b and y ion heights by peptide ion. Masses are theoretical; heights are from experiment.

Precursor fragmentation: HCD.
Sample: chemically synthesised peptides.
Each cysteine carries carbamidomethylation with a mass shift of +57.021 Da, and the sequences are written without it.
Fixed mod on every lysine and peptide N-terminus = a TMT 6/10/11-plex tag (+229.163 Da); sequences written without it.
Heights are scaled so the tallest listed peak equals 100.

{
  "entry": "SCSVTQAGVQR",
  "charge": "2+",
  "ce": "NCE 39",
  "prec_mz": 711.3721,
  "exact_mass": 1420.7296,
  "mz": [175.119,303.178,317.202,402.246,459.267,477.233,530.305,564.265,658.363,663.333,759.411,764.381,858.479,892.440,945.511,963.477,1020.498,1105.542,1119.567,1247.625],
  "intensity": [100,16,36,4,13,24,19,35,13,63,37,42,21,44,25,34,60,31,25,17],
  "annotation": ["y1","y2","b1","y3","y4","b2","y5","b3","y6","b4","y7","b5","y8","b6","y9","b7","b8","y10","b9","b10"]
}

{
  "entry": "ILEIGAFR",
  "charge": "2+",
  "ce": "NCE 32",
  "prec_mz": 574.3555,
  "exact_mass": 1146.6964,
  "mz": [175.119,322.187,343.254,393.224,450.246,456.338,563.330,585.381,692.373,698.465,755.486,805.457,826.524,973.592],
  "intensity": [74,5,66,2,14,25,76,91,26,27,54,95,100,39],
  "annotation": ["y1","y2","b1","y3","y4","b2","y5","b3","y6","b4","b5","y7","b6","b7"]
}

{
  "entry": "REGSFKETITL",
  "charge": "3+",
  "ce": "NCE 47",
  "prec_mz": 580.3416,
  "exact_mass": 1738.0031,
  "mz": [132.102,193.639,233.150,258.161,286.671,330.187,386.271,403.722,515.314,572.335,582.351,646.872,659.367,697.396,806.436],
  "intensity": [75,24,100,12,10,16,45,10,14,8,37,90,10,26,45],
  "annotation": ["y1","b1^2+","y2","b2^2+","b3^2+","b4^2+","b1","b5^2+","b2","b3","b6^2+","b7^2+","b4","b8^2+","b5"]
}

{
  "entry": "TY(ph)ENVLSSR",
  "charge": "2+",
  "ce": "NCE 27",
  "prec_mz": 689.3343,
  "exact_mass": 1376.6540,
  "mz": [175.119,262.151,331.218,349.183,462.267,561.336,675.378,703.290,817.333,916.401,1029.486,1047.451],
  "intensity": [84,53,28,100,66,26,24,33,37,95,64,27],
  "annotation": ["y1","y2","b1","y3","y4","y5","y6","b3","b4","b5","b6","y8"]
}

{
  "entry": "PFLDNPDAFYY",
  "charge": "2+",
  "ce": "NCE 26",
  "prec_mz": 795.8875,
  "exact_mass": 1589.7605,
  "mz": [182.081,345.145,474.291,492.213,587.375,702.402,775.330,816.445,1028.525,1099.562,1246.631,1409.694],
  "intensity": [4,36,2,2,5,16,3,60,23,94,100,4],
  "annotation": ["y1","y2","b2","y3","b3","b4","y6","b5","b7","b8","b9","b10"]
}

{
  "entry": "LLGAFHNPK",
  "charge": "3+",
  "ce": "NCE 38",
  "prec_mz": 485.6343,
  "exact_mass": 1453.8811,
  "mz": [237.168,343.254,362.719,376.276,434.766,456.338,473.328,491.787,513.360,584.397,587.371,724.430,731.465,868.524],
  "intensity": [11,17,5,41,8,9,100,8,23,57,13,1,44,1],
  "annotation": ["y2^2+","b1","y4^2+","y1","b6^2+","b2","y2","b7^2+","b3","b4","y3","y4","b5","b6"]
}

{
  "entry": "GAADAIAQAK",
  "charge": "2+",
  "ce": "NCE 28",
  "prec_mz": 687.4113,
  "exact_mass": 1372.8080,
  "mz": [287.192,358.229,376.276,429.266,447.313,544.293,575.371,615.330,646.409,728.414,759.493,799.451,830.530,927.510,945.557,998.547,1016.594,1087.631],
  "intensity": [7,19,33,17,27,100,24,22,44,35,13,15,53,12,8,10,9,2],
  "annotation": ["b1","b2","y1","b3","y2","b4","y3","b5","y4","b6","y5","b7","y6","b8","y7","b9","y8","y9"]
}

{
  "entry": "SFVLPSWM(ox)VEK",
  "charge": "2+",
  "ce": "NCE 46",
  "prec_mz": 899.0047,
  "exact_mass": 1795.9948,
  "mz": [317.202,376.276,464.271,505.318,563.339,604.387,676.423,773.476,860.508],
  "intensity": [63,27,100,17,66,10,25,1,3],
  "annotation": ["b1","y1","b2","y2","b3","y3","b4","b5","b6"]
}

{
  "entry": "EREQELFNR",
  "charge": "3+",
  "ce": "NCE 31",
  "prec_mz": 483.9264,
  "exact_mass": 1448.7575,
  "mz": [175.119,218.619,258.161,275.161,289.162,322.682,339.682,359.213,386.711,436.230,451.232,507.775,546.283,549.314,581.309,638.330,644.357,678.357,806.416,901.458,935.458,1014.542,1161.610],
  "intensity": [50,2,18,4,16,17,1,10,11,73,67,80,14,64,78,100,12,32,15,2,9,4,1],
  "annotation": ["y1","y3^2+","b2^2+","y4^2+","y2","b3^2+","y5^2+","b1","b4^2+","y3","b5^2+","b6^2+","y8^2+","y4","b7^2+","b8^2+","b3","y5","y6","b5","y7","b6","b7"]
}